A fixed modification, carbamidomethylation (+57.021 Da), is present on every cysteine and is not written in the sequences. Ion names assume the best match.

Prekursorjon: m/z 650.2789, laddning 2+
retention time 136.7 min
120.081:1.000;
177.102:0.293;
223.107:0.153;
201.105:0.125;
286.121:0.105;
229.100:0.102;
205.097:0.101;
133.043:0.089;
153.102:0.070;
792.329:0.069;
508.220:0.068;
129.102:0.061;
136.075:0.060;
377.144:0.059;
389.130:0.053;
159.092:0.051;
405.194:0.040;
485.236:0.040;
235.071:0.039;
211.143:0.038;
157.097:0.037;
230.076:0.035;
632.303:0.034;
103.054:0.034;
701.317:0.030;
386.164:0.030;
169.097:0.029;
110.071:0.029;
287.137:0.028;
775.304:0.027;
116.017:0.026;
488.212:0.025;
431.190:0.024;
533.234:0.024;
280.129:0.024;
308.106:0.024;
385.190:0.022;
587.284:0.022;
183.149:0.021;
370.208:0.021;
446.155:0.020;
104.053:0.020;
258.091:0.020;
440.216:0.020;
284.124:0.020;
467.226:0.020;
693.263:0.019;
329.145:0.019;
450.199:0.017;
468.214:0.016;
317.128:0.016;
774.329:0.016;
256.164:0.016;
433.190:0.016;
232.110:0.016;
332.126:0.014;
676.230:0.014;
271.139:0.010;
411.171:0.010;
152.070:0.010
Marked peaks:
223.107 y2
280.129 y3
411.171 y4
508.220 y5
157.097 b2
256.164 b3
370.208 b4
485.236 b5
632.303 b6
792.329 b7
205.097 y2-H2O
467.226 b5-H2O
468.214 b5-NH3
774.329 b7-H2O
775.304 b7-NH3
129.102 a2
201.105 int. PM-CO
229.100 int. PM
230.076 int. ND
258.091 int. CP
271.139 int. GVN
286.121 int. PMG
308.106 int. FC
329.145 int. VND
377.144 int. NDF
386.164 int. GVND
389.130 int. CPM
433.190 int. PMGF
446.155 int. CPMG
104.053 M immonium
120.081 F immonium
133.043 C(cam) immonium
Likeliest peptide: VGVNDFCPMGFG (confidence 0.99)
Modifications: only the fixed ones; Formula: C57H82N14O17S2; Calculated monoisotopic mass: 1298.5424 Da; Share of listed intensity explained: 70%; Cleavages seen: 9 of 11; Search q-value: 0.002; Protein match: Biglycan (BGN, P21810); Measured neutral mass: 1298.543 Da; Termini: one end was not made by the enzyme; Residues whose order the peaks leave open: V1-G2, F11-G12

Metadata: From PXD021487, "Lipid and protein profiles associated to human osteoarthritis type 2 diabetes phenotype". organism=Homo sapiens. Proteins were proteolysed with trypsin. Fragmentation by HCD; spectra measured on Q Exactive.